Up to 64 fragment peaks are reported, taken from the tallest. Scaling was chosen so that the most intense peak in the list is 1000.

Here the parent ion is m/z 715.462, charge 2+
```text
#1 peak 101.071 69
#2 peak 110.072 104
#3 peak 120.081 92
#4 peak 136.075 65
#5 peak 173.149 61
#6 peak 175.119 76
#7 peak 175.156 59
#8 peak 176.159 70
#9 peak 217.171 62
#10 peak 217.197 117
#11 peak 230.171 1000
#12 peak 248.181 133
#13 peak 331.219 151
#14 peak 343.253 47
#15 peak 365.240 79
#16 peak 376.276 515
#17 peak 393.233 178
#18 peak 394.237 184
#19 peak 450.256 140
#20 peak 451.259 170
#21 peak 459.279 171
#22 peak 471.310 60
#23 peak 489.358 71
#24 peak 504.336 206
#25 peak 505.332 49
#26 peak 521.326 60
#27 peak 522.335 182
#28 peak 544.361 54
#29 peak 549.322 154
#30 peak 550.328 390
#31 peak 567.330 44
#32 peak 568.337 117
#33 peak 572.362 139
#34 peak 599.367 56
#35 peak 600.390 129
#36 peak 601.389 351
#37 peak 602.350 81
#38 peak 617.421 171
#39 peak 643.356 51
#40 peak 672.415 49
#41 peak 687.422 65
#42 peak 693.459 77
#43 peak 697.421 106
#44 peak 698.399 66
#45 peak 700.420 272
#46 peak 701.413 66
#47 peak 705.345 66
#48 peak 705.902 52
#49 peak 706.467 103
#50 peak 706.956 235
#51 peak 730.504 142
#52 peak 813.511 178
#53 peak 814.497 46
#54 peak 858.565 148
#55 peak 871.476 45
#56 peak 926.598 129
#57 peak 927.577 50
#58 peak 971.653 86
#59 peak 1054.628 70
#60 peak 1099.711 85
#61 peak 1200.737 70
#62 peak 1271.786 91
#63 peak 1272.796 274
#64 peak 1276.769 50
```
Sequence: [TMT6plex]-TQLQLLQK[TMT6plex]
Reliability: almost certain, 99%
Modifications: a TMT 6/10/11-plex tag on the N-terminus and a TMT 6/10/11-plex tag on K8; Formula: C59[13C]8H118N14[15N]2O17; Theoretical neutral mass: 1428.9070 Da; Explained intensity: 47%; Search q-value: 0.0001; Observed mass: 1428.909 Da; Order not shown by the fragments: none
Peaks accounted for: 101.071 is immonium Q; 230.171 is whole tag; 331.219 is b1; 376.276 is y1; 459.279 is b2; 504.336 is y2; 544.361 is a3; 572.362 is b3; 600.390 is y3-17; 617.421 is y3; 700.420 is b4; 706.467 is p-18^2; 706.956 is p-17^2; 730.504 is y4; 813.511 is b5; 858.565 is y5; 926.598 is b6; 971.653 is y6; 1099.711 is y7

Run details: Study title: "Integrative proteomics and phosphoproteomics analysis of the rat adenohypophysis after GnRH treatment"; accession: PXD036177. Sample from Rattus norvegicus. Sample conditions: material: adenohypophysis; multiplexed conditions: negative control and GnRH (gonadorelin) treated. Protease for the digest: trypsin. The fragmentation method was HCD, and the measurements were made on Q Exactive HF.